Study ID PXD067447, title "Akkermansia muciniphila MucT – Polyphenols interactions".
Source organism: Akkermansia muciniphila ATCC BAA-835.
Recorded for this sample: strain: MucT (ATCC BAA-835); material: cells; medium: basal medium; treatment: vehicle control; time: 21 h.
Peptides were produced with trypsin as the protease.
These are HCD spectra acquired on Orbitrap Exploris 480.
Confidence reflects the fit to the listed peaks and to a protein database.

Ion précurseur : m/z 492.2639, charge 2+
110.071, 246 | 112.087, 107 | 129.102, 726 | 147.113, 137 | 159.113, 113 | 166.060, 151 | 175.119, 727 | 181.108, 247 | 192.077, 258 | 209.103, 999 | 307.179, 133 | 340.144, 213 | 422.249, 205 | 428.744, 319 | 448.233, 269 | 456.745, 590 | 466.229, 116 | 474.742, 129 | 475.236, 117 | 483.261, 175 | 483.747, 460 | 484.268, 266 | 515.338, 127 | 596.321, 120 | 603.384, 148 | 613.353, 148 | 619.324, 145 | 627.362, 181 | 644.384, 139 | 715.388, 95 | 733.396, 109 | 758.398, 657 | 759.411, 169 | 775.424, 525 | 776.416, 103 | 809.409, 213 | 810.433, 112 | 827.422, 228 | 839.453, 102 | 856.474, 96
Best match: AHMEALRR (confidence 99%)
Modifications: none | Formula: C40H70N16O11S | Error: +0.2 ppm | Intensity explained: 58% | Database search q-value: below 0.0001 | Protein match: Ribonuclease HII (rnhB, B2UP22) | Organism: Akkermansia muciniphila | Precursor neutral mass: 982.513 Da | Stretches of unproven order: A5-R7
Fragment ions:
b2 209.103
y1 175.119
y6-NH3 758.398
y7++ 456.745
y6 775.424
p-NH3++ 483.747
y7-NH3++ 448.233
a2 181.108
immonium H 110.071
b7 809.409
b3 340.144
y5-NH3 627.362
p-H2O++ 483.261
y5 644.384
y4 515.338
immonium R-NH3 112.087